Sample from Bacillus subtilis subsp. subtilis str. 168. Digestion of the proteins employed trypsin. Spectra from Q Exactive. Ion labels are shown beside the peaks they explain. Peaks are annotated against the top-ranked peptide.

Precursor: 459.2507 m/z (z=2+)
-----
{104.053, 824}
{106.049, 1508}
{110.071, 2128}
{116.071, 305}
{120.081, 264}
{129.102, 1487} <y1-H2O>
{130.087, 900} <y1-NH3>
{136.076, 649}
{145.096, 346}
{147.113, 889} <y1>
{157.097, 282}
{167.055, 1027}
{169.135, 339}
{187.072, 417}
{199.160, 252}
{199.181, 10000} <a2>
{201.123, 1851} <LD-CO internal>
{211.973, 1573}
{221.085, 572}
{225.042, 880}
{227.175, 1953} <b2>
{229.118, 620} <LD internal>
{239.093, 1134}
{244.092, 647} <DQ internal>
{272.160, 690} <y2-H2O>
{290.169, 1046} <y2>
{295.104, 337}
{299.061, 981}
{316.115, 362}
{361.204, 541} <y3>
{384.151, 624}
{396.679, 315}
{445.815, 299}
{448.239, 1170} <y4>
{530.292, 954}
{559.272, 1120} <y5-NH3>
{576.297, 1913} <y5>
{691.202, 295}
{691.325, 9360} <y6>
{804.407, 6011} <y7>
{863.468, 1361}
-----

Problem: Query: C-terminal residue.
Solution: Lysine, written K.

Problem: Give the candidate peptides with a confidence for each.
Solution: ILDQSAE[+14.0157]K
How sure: 90%

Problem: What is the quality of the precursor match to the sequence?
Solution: With a calculated m/z of 459.2506, the error comes to +0.3 ppm.